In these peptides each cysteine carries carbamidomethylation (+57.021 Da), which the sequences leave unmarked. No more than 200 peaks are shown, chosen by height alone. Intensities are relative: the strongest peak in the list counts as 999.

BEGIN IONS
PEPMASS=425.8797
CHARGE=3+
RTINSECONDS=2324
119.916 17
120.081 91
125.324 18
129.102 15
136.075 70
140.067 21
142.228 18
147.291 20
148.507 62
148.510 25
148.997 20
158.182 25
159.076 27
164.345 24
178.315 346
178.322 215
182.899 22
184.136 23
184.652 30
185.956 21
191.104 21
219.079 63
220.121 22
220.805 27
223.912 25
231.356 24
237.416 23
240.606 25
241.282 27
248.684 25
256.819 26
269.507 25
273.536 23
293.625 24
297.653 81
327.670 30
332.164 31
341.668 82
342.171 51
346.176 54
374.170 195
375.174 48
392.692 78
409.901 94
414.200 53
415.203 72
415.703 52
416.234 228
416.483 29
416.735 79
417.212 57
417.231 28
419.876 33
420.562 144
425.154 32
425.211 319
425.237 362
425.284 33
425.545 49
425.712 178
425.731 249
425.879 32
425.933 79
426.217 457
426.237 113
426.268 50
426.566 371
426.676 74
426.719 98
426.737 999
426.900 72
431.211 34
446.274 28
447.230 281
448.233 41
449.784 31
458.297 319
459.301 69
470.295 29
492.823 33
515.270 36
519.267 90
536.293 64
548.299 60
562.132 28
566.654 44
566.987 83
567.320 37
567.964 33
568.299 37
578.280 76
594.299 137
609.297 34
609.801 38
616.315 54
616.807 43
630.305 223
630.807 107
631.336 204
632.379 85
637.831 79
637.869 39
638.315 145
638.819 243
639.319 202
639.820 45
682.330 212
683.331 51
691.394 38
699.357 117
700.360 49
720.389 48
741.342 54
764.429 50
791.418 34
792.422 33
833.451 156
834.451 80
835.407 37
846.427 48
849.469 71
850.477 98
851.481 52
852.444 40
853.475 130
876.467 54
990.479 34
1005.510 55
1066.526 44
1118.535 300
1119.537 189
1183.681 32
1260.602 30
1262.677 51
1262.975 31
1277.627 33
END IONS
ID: HGIPNYFGSQR, 99%
Mods: none
Molecular formula: C57H82N18O16
Calculated monoisotopic mass: 1274.6156 Da
Precursor error: +1.3 ppm
Bonds covered: 5 of 10
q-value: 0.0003
Precursor neutral mass: 1274.617 Da
Order not shown by the fragments: H1-N5, G8-S9
Peak assignments:
| m/z | ion |
|---|---|
| 447.230 | y_4 |
| 594.299 | y_5 |
| 297.653 | y_5++ |
| 431.211 | z_4 |
| 578.280 | z_5 |
| 741.342 | z_6 |
| 519.267 | b_5 |
| 682.330 | b_6 |
| 341.668 | b_6++ |
| 415.203 | b_7++ |
| 536.293 | c_5 |
| 699.357 | c_6 |
| 846.427 | c_7 |
| 990.479 | c_9 |
| 1118.535 | c_10 |
| 1066.526 | z_9+H |
| 419.876 | prec-H2O+++ |
| 425.879 | prec+++ |
| 638.315 | prec++ |
| 120.081 | imm. F |
| 136.075 | imm. Y |
| 342.171 | b_6++ isotope |
| 415.703 | b_7++ isotope |
| 448.233 | y_4 isotope |
| 683.331 | b_6 isotope |
| 700.360 | c_6 isotope |
| 1119.537 | c_10 isotope |

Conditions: Sample details: organism: Homo sapiens; method: Orbitrap Fusion Lumos, trypsin digest, EThcD. Proteins were subjected to digestion with trypsin. These are EThcD spectra.